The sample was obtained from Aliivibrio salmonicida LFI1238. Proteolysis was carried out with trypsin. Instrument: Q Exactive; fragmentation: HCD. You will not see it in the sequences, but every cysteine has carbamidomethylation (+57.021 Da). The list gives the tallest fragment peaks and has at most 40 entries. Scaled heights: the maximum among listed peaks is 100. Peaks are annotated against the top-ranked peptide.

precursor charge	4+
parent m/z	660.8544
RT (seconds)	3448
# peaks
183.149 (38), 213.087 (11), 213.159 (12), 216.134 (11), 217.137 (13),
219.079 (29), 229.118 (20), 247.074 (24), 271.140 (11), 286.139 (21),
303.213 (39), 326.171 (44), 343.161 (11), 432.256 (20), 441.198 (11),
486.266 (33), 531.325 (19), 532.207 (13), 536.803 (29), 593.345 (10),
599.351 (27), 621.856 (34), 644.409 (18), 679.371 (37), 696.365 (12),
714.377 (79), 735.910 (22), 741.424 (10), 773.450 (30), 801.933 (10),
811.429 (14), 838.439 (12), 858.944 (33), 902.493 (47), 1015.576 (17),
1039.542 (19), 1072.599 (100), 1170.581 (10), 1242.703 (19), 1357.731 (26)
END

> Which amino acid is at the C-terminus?
Arginine, R.

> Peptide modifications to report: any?
Modifications to report: none.

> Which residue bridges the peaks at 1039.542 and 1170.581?
With a residue mass of 131.040, methionine (M) matches the gap of 131.039.

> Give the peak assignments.
303.21 is y2, 432.26 is y3, 531.33 is y4, 644.41 is y5, 773.45 is y6, 902.49 is y7, 1015.58 is y8, 1072.60 is y9, 536.80 is y9(2+), 593.35 is y10(2+), 1242.70 is y11, 621.86 is y11(2+), 1357.73 is y12, 679.37 is y12(2+), 735.91 is y13(2+), 858.94 is y15(2+), 216.13 is b2, 486.27 is b5, 599.35 is b6, 714.38 is b7, 811.43 is b8, 1039.54 is b10, 1170.58 is b11, 696.37 is b7-H2O, 213.09 is internal DP, 213.16 is internal VL, 219.08 is internal DM-CO, 229.12 is internal LD, 247.07 is internal DM, 271.14 is internal GNV, 286.14 is internal IDG, 326.17 is internal LDP, 343.16 is internal DGIG, 441.20 is internal DPID

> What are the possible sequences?
1. SKGNVLDPIDMIDGIGLEELVEKR - 0.99

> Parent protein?
Valine--tRNA ligase (valS, B6EMT0), residues 558 to 581.

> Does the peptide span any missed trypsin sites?
n = 2; after K2 and K23.

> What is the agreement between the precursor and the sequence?
The calculated m/z comes out at 660.8533, for an error of +1.7 ppm.